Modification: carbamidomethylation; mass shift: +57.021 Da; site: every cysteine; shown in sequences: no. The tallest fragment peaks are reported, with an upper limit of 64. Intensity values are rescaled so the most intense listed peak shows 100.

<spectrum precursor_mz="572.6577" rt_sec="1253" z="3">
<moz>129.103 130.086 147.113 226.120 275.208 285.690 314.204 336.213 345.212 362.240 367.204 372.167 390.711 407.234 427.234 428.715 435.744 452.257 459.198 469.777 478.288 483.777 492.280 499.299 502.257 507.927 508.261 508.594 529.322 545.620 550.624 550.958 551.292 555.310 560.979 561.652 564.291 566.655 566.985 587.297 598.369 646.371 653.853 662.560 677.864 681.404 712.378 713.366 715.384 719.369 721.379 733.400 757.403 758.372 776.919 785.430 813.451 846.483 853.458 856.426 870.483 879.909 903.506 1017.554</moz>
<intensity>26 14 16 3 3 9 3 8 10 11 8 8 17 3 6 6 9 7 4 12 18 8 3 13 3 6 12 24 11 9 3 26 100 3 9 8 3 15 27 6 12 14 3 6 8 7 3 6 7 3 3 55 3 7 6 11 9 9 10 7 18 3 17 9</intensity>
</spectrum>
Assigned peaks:
m/z 147.11: y1 +K
m/z 275.21: y2 +K
m/z 362.24: y3 +S
m/z 499.30: y4 +H
m/z 646.37: y5 +F
m/z 733.40: y6 +S
m/z 367.20: y6++
m/z 846.48: y7 +L
m/z 903.51: y8 +G
m/z 452.26: y8++
m/z 1017.55: y9 +N
m/z 598.37: b5
m/z 813.45: b7 +TN
m/z 407.23: b7++
m/z 870.48: b8 +G
m/z 435.74: b8++
m/z 492.28: b9++ +L
m/z 677.86: b12++ +SFH
m/z 721.38: b13++ +S
m/z 785.43: b14++ +K
m/z 129.10: y1-H2O
m/z 130.09: y1-NH3
m/z 345.21: y3-NH3
m/z 715.38: y6-H2O
m/z 551.29: y10-NH3++
m/z 681.40: b6-H2O
m/z 853.46: b8-NH3
m/z 427.23: b8-NH3++
m/z 483.78: b9-NH3++
m/z 712.38: b13-H2O++
m/z 776.92: b14-NH3++
m/z 566.66: precursor-H2O+++
m/z 566.99: precursor-NH3+++
m/z 372.17: int(SFH)
m/z 459.20: int(SFHS)
Candidates:
#1 KREALTNGLSFHSKK (0.99)
Modified residues: none
Molecular formula: C75H126N24O22
Calculated mass: 1714.9479 Da
Error: +2.0 ppm
Share of listed intensity explained: 67%
Source protein: Autism susceptibility gene 2 protein (AUTS2, Q8WXX7)
Residues: 125-139
Organism: Homo sapiens
Precursor neutral mass: 1714.951 Da

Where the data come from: organism=Homo sapiens. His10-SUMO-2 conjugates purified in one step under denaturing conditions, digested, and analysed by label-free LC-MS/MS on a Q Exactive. Recorded for this sample: strain: U2OS; treatment: hydroxyurea; time: 24 h; extract: His10-SUMO-2 conjugate purification (denaturing). Peptides were produced with trypsin as the protease. The method of fragmentation was HCD.